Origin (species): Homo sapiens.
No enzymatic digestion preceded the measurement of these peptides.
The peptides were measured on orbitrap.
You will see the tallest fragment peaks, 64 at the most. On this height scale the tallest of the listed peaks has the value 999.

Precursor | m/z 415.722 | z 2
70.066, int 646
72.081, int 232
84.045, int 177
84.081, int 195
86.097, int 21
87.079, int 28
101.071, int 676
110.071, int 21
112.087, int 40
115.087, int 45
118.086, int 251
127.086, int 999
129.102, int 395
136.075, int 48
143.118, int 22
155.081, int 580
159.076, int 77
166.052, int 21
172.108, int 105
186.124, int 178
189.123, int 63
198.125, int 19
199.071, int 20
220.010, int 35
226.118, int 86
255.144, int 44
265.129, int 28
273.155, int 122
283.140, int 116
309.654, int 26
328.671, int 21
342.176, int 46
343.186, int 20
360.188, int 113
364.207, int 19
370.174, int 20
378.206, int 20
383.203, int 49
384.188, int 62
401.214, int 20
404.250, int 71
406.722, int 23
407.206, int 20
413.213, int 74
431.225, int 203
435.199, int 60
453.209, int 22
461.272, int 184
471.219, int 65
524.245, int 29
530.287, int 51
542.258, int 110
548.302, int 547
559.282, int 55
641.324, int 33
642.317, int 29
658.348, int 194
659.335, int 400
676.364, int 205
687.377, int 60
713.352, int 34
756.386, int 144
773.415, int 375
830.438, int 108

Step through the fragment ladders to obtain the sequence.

Converting the precursor at m/z 415.722 (2+) to neutral mass gives 829.429 Da.

Take water plus a proton (19.018) as the start and read the y series from the C-terminus:
y1 118.086: +99.068 = V
y2 189.123: +71.037 = A
y4 404.250: +215.127 = maybe K + S; order not shown
y5 461.272: +57.022 = G
y6 548.302: +87.030 = S
y7 676.364: +128.062 = Q
y8 773.415: +97.051 = P
What remains between the final y ion and the whole peptide (MH+)? 57.02 = G

b series, N-terminal residue first, counted from a proton (1.007):
b2 155.081: +154.074 = maybe G + P; order not shown
b3 283.140: +128.059 = Q
b4 370.174: +87.034 = S
b? 642.317: +272.143 = an unassigned stretch
b? 713.352: +71.035 = A
Going from the last b ion to the whole peptide (MH+ minus water): 99.07 = V

The steps fix GPQSG(215.127 Da)AV, where a mass stands for residues that they leave open.

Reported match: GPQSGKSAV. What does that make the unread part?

The gap of 215.127 is KS, calculated 215.127.
Calculated mass 829.429 Da; observed 829.429 Da.

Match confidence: 99%
Assigned peaks: 70.066 is imm P, 72.081 is imm V, 84.045 is imm Q-NH3, 84.081 is imm K-NH3, 101.071 is imm Q, 118.086 is y(1), 127.086 is a(2), 155.081 is b(2), 159.076 is int. SA, 186.124 is int. GK, 189.123 is y(2), 198.125 is int. PQ-CO, 226.118 is int. PQ, 255.144 is a(3), 265.129 is b(3)-H2O, 273.155 is int. SGK, 283.140 is b(3), 342.176 is a(4), 360.188 is int. SGKS, 370.174 is b(4), 378.206 is y(8)-H2O²⁺, 401.214 is int. QSGK, 404.250 is y(4), 407.206 is prec-NH3²⁺, 461.272 is y(5), 548.302 is y(6), 642.317 is b(7), 658.348 is y(7)-H2O, 659.335 is y(7)-NH3, 676.364 is y(7), 713.352 is b(8), 756.386 is y(8)-NH3, 773.415 is y(8), 830.438 is prec